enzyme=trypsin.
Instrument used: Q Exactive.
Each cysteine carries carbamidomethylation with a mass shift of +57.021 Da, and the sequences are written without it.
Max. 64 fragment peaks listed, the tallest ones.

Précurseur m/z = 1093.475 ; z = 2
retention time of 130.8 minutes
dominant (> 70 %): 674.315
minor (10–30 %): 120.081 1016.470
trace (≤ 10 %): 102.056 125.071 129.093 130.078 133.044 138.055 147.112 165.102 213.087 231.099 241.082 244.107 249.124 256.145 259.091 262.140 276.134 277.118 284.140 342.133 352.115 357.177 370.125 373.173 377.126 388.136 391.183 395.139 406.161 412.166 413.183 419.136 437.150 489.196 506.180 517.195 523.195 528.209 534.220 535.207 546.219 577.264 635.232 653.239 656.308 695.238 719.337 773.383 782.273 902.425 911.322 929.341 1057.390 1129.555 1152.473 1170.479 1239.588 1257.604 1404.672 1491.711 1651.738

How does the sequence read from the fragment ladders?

Precursor record: m/z 1093.475 | charge 2+ | neutral mass 2184.935 Da.

y ladder as read from the C-terminus, with water plus a proton (19.018) as the base:
y1 147.112: +128.094 = K
y2 262.140: +115.028 = D
y3 391.183: +129.043 = E
y4 577.264: +186.081 = W
y5 674.315: +97.051 = P
y6 773.383: +99.068 = V
y7 902.425: +129.042 = E
y8 1016.470: +114.045 = N
y9 1129.555: +113.085 = L/I
y10 1257.604: +128.049 = Q
y11 1404.672: +147.068 = F
y12 1491.711: +87.039 = S
y13 1651.738: +160.027 = C(+57.02)
What remains between the final y ion and the whole peptide (MH+)? 534.20 = a stretch that the mass alone does not identify

Series: b; read from: N-terminus; start: a proton (1.007):
b2 259.091: +258.084 = a gap consistent with E + E
b3 388.136: +129.045 = E
b4 535.207: +147.071 = F
b5 695.238: +160.031 = C(+57.02)
b6 782.273: +87.035 = S
b7 929.341: +147.068 = F
b8 1057.390: +128.049 = Q
b9 1170.479: +113.089 = L/I

Partial sequence: [258.084]EFCSFQLNEVPWEDK. L stands for leucine or isoleucine, which have the same mass.

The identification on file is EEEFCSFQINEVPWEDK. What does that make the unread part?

258.084 Da is EE, whose residues add up to 258.085.
Calculated mass 2184.931 Da; observed 2184.935 Da.

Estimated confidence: 99%
Fragment annotation: 147.112 is y1+ +K, 262.140 is y2+ +D, 391.183 is y3+ +E, 577.264 is y4+ +W, 674.315 is y5+ +P, 773.383 is y6+ +V, 902.425 is y7+ +E, 1016.470 is y8+ +N, 1129.555 is y9+ +I, 1257.604 is y10+ +Q, 1404.672 is y11+ +F, 1491.711 is y12+ +S, 1651.738 is y13+ +C, 259.091 is b2+ +EE, 388.136 is b3+ +E, 535.207 is b4+ +F, 695.238 is b5+ +C, 782.273 is b6+ +S, 929.341 is b7+ +F, 1057.390 is b8+ +Q, 1170.479 is b9+ +I, 373.173 is y3-H2O+, 656.308 is y5-H2O+, 1239.588 is y10-H2O+, 241.082 is b2-H2O+, 370.125 is b3-H2O+, 517.195 is b4-H2O+, 911.322 is b7-H2O+, 1152.473 is b9-H2O+, 102.056 is a1+, 231.099 is a2+, 249.124 is int. EF-CO, 256.145 is int. PW-CO, 276.134 is int. FQ, 277.118 is int. EF, 284.140 is int. PW, 357.177 is int. INE, 377.126 is int. FCS-H2O, 395.139 is int. FCS, 406.161 is int. EEF, 413.183 is int. PWE, 419.136 is int. EFC-H2O, 437.150 is int. EFC, 523.195 is int. CSFQ, 528.209 is int. PWED, 120.081 is imm. F, 133.044 is imm. C(cam)